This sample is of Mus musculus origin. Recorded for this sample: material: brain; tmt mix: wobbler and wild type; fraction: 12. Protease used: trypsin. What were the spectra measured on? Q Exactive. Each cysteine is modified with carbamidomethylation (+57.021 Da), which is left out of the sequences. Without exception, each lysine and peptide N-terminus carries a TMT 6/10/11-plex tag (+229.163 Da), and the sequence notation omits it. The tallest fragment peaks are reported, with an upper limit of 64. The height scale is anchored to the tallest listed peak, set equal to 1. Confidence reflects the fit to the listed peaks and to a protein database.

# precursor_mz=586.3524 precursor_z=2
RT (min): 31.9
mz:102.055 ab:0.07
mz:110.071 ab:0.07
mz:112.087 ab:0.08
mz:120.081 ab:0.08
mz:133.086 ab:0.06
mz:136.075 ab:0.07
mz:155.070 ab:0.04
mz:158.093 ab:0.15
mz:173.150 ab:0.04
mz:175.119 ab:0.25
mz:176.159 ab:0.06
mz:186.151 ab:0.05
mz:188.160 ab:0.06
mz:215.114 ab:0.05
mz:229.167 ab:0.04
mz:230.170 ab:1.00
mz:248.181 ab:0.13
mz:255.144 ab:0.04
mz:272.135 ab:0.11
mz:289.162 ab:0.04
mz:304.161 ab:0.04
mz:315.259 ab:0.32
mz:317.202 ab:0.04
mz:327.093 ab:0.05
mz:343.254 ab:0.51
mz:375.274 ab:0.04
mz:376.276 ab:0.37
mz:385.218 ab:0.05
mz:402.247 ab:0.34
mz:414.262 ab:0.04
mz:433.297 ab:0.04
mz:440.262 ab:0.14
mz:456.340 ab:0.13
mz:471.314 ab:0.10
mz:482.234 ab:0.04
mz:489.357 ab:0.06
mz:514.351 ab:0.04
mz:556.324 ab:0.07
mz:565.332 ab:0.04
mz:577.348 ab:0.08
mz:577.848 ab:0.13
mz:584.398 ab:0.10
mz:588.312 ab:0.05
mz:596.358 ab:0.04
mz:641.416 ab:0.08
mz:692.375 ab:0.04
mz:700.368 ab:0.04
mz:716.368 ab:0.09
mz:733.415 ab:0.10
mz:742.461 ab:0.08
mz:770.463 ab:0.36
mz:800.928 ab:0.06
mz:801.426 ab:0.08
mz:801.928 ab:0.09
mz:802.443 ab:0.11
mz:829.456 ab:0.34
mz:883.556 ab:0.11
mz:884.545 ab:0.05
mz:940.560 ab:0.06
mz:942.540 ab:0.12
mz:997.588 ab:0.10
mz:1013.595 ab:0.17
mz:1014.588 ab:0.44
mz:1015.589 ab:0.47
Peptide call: ILQGELGGR
Probability correct: 0.99
Not ruled out: none in contention
Modifications: only the fixed ones
Calculated mass: 1170.6924 Da
Matched intensity: 55%
Bond coverage: 8 of 8
Taxon: Mus musculus
Observed mass: 1170.690 Da
Order not fixed by the main ion series: none
Peak identities: 175.119 y1; 289.162 y3; 402.247 y4; 588.312 y6; 716.368 y7; 829.456 y8; 343.254 b1; 456.340 b2; 584.398 b3; 641.416 b4; 770.463 b5; 883.556 b6; 940.560 b7; 997.588 b8; 158.093 y1-NH3; 215.114 y2-NH3; 272.135 y3-NH3; 385.218 y4-NH3; 315.259 a1; 577.348 prec-H2O 2+; 577.848 prec-NH3 2+; 102.055 imm. E; 112.087 imm. R-NH3; 230.170 cleaved tag